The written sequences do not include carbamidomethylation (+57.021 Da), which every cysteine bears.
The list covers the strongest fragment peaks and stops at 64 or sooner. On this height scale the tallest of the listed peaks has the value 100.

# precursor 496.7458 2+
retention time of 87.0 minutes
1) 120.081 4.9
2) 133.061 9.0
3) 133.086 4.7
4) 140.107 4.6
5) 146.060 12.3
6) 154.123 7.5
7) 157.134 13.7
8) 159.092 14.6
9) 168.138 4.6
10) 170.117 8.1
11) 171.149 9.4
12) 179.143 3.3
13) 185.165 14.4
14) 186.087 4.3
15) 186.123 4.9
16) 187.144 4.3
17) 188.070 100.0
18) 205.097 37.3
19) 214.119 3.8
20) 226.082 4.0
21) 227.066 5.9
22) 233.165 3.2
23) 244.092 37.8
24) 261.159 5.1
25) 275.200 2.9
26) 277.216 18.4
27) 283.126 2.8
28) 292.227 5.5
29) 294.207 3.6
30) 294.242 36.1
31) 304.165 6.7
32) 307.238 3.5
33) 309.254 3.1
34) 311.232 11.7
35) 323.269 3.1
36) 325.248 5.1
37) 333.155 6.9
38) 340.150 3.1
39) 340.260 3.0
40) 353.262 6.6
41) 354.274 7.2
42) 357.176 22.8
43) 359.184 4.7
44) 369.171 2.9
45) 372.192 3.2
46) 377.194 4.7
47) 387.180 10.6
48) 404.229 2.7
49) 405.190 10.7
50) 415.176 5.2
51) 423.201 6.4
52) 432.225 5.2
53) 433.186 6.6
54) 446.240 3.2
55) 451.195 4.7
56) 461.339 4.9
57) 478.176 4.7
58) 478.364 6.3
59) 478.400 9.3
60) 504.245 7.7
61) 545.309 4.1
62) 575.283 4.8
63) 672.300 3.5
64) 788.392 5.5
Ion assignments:
mz,ion
205.097,y1
304.165,y2
244.092,b2
357.176,b3
504.245,b4
575.283,b5
788.392,b7
226.082,b2-18
227.066,b2-17
340.150,b3-17
672.300,b6-17
333.155,internal FAN
432.225,internal FANV
446.240,internal LFAN
120.081,imm(F)
159.092,imm(W)
Proposed peptide: DQLFANVW
Confidence in the match: firm
Elemental formula: C47H65N11O13
Intensity explained: 29%
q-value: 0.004
Protein match: Secreted aspartic protease 5 (SAP5, P43094)
Protein's organism: Candida albicans
Residues whose order the peaks leave open: D1-Q2

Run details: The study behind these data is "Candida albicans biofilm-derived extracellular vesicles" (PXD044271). Species sampled: Candida albicans. Biofilm EVs (20 µg protein) lysed in SDS with sonication, TCA precipitated, SP3 bead cleanup, DTT/IAA, Trypsin/Lys-C digestion; nanoLC (PepMap C18) coupled to Q Exactive, data-dependent MS/MS, Mascot search against Swiss-Prot Fungi. Enzyme used for proteolysis: trypsin. Data acquired on Q Exactive HF.